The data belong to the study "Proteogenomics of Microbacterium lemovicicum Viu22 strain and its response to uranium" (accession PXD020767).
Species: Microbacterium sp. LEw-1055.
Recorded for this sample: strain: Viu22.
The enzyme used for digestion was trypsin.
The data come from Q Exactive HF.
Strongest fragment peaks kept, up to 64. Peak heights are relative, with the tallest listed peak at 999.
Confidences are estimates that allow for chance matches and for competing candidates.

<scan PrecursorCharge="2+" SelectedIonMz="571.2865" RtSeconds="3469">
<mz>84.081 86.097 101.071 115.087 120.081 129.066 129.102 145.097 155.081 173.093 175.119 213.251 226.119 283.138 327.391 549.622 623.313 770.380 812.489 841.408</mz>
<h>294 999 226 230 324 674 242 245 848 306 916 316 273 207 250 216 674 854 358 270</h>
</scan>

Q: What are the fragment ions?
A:
| m/z | ion |
|---|---|
| 101.071 | a2 |
| 120.081 | imm. F |
| 129.066 | b2 |
| 145.097 | internal AT-CO |
| 155.081 | internal AT-H2O |
| 173.093 | internal AT |
| 175.119 | y1 |
| 283.138 | b4-H2O |
| 623.313 | y5 |
| 770.380 | y6 |
| 841.408 | y7 |

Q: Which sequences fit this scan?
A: AGATAFTEFAR [0.99]

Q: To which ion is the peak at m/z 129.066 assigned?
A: m/z 129.066 = b2; the first 2 residues (AG), charge 1+.

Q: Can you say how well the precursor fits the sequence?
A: Computed m/z 571.2855, giving +1.8 ppm error.

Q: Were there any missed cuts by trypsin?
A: Missed cleavages: none.

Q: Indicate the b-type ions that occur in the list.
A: b2.